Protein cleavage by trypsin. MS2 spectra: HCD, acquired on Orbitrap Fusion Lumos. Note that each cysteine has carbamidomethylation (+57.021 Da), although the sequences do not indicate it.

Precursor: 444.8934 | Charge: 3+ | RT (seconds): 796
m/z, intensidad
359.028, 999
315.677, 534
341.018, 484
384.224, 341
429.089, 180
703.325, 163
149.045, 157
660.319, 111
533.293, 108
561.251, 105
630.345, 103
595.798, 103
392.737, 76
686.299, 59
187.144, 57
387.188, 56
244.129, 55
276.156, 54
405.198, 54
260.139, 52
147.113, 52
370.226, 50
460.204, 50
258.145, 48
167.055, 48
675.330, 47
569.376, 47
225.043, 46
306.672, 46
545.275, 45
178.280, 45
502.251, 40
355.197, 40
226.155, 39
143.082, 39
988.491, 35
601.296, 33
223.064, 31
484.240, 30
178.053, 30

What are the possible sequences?
[Carbamyl]-VTTDKDPKEEK
ID confidence: strong, 85%
Alternative assignments: none in contention

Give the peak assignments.
315.677 = y5^2, 703.325 = b6, 533.293 = y4, 630.345 = y5, 595.798 = y10^2, 686.299 = b6-NH3, 387.188 = y3-H2O, 244.129 = b2, 276.156 = y2, 405.198 = y3, 147.113 = y1, 460.204 = b4, 258.145 = y2-H2O, 675.330 = a6, 306.672 = y5-H2O^2, 545.275 = y9^2, 355.197 = int(PKE), 143.082 = b1, 988.491 = y8, 484.240 = int(PKEE)